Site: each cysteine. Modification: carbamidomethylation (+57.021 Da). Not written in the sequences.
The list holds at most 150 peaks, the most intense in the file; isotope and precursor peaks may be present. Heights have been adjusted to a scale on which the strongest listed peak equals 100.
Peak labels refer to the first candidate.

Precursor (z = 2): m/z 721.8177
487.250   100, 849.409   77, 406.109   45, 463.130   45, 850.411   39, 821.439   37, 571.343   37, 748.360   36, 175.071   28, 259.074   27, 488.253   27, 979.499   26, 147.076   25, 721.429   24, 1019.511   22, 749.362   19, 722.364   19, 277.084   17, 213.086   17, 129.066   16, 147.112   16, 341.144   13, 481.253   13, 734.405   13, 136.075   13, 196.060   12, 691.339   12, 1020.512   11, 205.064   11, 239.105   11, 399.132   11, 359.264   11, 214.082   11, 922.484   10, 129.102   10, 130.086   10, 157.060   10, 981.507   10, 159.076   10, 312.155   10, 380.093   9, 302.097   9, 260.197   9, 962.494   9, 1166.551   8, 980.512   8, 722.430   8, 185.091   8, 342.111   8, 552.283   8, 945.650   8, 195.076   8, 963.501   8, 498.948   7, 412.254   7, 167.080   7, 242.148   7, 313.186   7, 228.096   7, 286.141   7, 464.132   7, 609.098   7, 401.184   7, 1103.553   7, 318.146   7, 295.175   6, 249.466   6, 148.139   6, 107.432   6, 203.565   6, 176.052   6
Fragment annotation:
mz,ion
147.112,y1
487.250,y5
691.339,y7
748.360,y8
849.409,y9
962.494,y10
1019.511,y11
1166.551,y12
277.084,b2
129.102,y1-18
130.086,y1-17
213.086,b2-64
259.074,b2-18
406.109,b3-18
463.130,b4-18
159.076,internal-TG
205.064,internal-M[Oxidation]G
318.146,internal-M[Oxidation]GL
341.144,internal-PGGE
464.132,b4-18 iso1
488.253,y5 iso1
749.362,y8 iso1
850.411,y9 iso1
963.501,y10 iso1
1020.512,y11 iso1
Likeliest peptide: EM[Oxidation]M[Oxidation]GLTGGFPGGEK (99%)
Chemical formula: C60H95N15O22S2
Intensity explained: 53%
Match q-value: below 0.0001

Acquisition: Sample details: organism: Arabidopsis thaliana; strain: Col-0; material: purified chloroplasts from rosette leaves; time: about 9 weeks after sowing; medium: potting mix, short day (10 h light); extract: PreOmics iST lysis, S-trap tryptic digest. The digestion used trypsin. Run on Q Exactive HF, fragmented with HCD.